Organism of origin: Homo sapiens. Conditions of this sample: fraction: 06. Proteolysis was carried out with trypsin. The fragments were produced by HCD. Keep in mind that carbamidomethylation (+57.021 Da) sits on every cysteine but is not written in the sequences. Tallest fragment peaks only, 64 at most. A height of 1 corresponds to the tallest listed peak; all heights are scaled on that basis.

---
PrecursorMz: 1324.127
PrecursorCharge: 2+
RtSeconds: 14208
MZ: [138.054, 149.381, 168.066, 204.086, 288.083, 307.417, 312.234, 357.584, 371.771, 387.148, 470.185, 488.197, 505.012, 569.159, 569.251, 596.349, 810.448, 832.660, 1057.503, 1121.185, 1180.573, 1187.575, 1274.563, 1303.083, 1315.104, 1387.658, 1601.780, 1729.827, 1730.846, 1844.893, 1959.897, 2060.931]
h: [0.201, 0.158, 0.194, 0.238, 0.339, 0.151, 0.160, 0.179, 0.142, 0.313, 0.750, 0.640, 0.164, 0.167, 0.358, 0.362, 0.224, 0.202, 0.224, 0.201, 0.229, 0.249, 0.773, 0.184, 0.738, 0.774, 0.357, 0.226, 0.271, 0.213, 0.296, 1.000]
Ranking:
#1 DGDVTVTN[Deamidated]DGATILSMMDVDHQIAK, leaning, 65%
#2 DGDVTVTNDGATILSMMDVDHQIAK as its M+1 isotope, doubtful, 25%
From protein: T-complex protein 1 subunit epsilon (CCT5, P48643)
Residues: 65-89
Species: Homo sapiens
Observed mass: 2646.239 Da
Assignments for the first candidate:
| m/z | ion |
|---|---|
| 2060.931 | y19 |
| 1387.658 | y12 |
| 1274.563 | y11 |
| 470.185 | b5-H2O |
| 1315.104 | p-H2O++ |
| 488.197 | b5 |
| 596.349 | y5 |
| 569.251 | b6-H2O |
| 1601.780 | y14 |
| 288.083 | b3 |
| 387.148 | b4 |
| 1959.897 | y18 |
| 1187.575 | y10 |
| 1180.573 | y22++ |
| 1729.827 | y16 |
| 810.448 | y7 |
| 1844.893 | y17 |